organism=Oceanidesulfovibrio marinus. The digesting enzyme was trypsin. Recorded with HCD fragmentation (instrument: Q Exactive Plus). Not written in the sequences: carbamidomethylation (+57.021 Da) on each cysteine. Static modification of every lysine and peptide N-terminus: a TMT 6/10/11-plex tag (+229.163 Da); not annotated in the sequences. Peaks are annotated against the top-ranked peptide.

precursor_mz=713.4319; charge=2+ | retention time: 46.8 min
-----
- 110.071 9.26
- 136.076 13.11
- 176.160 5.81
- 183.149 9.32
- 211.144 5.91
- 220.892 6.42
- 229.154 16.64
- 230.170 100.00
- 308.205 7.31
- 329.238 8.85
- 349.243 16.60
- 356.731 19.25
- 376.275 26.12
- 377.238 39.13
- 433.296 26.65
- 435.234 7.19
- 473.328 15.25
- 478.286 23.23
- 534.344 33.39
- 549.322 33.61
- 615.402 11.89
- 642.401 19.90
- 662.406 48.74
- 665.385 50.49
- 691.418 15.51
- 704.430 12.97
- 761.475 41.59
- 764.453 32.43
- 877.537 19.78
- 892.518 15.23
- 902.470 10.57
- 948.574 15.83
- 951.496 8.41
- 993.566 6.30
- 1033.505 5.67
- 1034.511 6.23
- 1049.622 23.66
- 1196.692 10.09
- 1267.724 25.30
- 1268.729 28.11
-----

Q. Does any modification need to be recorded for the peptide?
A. No, none to report.

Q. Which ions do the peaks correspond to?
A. y1 (376.275) | y2 (433.296) | y3 (534.344) | y4 (665.385) | y5 (764.453) | y6 (877.537) | y7 (948.574) | y8 (1049.622) | b1 (377.238) | b2 (478.286) | b3 (549.322) | b4 (662.406) | b5 (761.475) | b6 (892.518) | b7 (993.566) | a1 (349.243) | p-H2O^2 (704.430) | tag ion (230.170)

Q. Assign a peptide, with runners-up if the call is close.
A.
  FTALVMTGK, probability 0.99

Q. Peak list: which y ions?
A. y1, y2, y3, y4, y5, y6, y7 and y8.